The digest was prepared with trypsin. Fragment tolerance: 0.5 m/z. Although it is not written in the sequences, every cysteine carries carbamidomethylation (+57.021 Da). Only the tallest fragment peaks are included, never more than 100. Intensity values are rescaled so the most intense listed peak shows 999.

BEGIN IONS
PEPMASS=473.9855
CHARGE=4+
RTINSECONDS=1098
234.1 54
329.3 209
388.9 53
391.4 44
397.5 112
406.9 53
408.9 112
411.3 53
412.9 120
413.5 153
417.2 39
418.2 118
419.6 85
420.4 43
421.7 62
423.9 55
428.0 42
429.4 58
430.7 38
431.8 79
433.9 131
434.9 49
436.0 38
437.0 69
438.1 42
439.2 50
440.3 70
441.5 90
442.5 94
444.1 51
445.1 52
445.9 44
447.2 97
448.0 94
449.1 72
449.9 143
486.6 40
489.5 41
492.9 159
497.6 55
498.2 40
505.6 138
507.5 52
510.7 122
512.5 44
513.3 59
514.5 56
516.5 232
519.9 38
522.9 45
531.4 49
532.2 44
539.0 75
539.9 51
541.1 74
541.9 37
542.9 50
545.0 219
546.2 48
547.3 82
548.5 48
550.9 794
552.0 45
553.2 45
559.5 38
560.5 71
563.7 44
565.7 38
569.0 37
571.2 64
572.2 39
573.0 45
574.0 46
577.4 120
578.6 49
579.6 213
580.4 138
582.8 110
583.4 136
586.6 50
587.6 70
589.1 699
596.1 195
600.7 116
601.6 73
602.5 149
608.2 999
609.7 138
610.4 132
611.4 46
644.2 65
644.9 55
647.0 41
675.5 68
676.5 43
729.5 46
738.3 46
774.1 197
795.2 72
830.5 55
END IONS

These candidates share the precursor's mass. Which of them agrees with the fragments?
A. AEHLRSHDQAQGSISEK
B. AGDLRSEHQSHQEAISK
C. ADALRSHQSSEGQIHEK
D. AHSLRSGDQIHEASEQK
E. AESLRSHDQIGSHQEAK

Answer: B
Matched b and y ion counts: 11 for A, 27 for B, 9 for C, 9 for D and 16 for E.

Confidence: very high
Identified fragments: y2 (234.1), y4 (418.2), b8++ (433.9), b13+++ (492.9), b5 (513.3), b14+++ (516.5), y5 (547.3), y14+++ (550.9), y10++ (582.8), y15+++ (589.1), y16+++ (608.2), b11++ (609.7), y6 (675.5), b14++ (774.1)